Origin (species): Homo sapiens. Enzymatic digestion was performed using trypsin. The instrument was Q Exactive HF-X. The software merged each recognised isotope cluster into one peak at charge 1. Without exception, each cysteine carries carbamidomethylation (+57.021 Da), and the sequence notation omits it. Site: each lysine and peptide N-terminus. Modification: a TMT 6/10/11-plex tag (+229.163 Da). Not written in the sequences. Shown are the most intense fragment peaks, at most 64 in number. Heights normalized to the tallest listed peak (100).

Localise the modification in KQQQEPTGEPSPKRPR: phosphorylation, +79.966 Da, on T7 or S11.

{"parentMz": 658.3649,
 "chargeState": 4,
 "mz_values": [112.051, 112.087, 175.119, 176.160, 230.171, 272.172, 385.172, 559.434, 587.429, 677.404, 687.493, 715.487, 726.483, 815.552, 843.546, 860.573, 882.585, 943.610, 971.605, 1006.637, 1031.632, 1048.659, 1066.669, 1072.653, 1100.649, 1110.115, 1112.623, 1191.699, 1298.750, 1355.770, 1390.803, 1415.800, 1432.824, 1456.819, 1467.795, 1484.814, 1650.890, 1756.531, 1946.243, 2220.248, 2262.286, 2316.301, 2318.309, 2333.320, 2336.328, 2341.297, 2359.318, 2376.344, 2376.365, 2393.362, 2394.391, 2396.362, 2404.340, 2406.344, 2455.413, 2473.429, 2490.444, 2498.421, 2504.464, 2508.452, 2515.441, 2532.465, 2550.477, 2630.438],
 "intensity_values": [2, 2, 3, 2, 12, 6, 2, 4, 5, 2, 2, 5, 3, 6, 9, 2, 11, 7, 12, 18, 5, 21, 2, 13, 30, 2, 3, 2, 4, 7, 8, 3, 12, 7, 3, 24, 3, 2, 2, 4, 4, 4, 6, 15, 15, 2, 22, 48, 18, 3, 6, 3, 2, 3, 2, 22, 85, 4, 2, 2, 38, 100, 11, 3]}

The site is S11, that is, KQQQEPTGEPS[Phospho]PKRPR. Ion evidence (b7 at 1298.750, b8 at 1355.770 and b9 at 1484.814) fits S11, not T7.

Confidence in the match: high
Annotation: 175.12 [y1], 272.17 [y2], 882.59 [y5], 587.43 [b1], 715.49 [b2], 843.55 [b3], 971.61 [b4], 1100.65 [b5], 1298.75 [b7], 1355.77 [b8], 1484.81 [b9], 1048.66 [y7-H3PO4], 1432.82 [y11-H3PO4], 1467.80 [b9-NH3], 1650.89 [b11-H3PO4], 559.43 [a1], 687.49 [a2], 815.55 [a3], 943.61 [a4], 1072.65 [a5], 1456.82 [a9], 2630.44 [precursor], 385.17 [internal EPTG], 112.09 [imm R-NH3], 230.17 [whole tag]